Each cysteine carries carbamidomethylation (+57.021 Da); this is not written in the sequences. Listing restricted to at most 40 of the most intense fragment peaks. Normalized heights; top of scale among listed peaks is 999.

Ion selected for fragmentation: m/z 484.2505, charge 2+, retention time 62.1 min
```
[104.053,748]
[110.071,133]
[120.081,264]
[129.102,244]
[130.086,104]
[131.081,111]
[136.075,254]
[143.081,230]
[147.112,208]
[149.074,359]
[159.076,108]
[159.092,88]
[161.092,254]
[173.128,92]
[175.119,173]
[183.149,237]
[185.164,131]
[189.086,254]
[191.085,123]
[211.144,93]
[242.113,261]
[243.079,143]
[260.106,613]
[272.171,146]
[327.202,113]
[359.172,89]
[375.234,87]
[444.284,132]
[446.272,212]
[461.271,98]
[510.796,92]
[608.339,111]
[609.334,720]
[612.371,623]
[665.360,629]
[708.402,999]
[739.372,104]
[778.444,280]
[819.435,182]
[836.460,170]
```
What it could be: {"MQVYALSR": "uncertain", "MQVYAISR": "uncertain"}
Ion assignments (best match):
```
[104.053,748] <M immonium>
[110.071,133] <unknown>
[120.081,264] <unknown>
[129.102,244] <unknown>
[130.086,104] <unknown>
[131.081,111] <unknown>
[136.075,254] <Y immonium>
[143.081,230] <unknown>
[147.112,208] <unknown>
[149.074,359] <unknown>
[159.076,108] <unknown>
[159.092,88] <unknown>
[161.092,254] <unknown>
[173.128,92] <unknown>
[175.119,173] <y1>
[183.149,237] <unknown>
[185.164,131] <unknown>
[189.086,254] <unknown>
[191.085,123] <unknown>
[211.144,93] <unknown>
[242.113,261] <unknown>
[243.079,143] <b2-NH3>
[260.106,613] <b2>
[272.171,146] <unknown>
[327.202,113] <unknown>
[359.172,89] <b3>
[375.234,87] <y3>
[444.284,132] <unknown>
[446.272,212] <y4>
[461.271,98] <unknown>
[510.796,92] <unknown>
[608.339,111] <unknown>
[609.334,720] <y5>
[612.371,623] <unknown>
[665.360,629] <unknown>
[708.402,999] <y6>
[739.372,104] <unknown>
[778.444,280] <unknown>
[819.435,182] <y7-NH3>
[836.460,170] <y7>
```
Likely also present: TSIGFGASVK, charge 2, m/z 483.77; its peaks: y1 147.112, b2 189.086, y5 461.271, y6 608.339, y7 665.360, y8 778.444

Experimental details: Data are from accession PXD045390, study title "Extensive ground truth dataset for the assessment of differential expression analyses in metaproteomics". Peptides were generated by digestion with trypsin. Mass spectrometer: Orbitrap Exploris 480. Fragmentation method: HCD.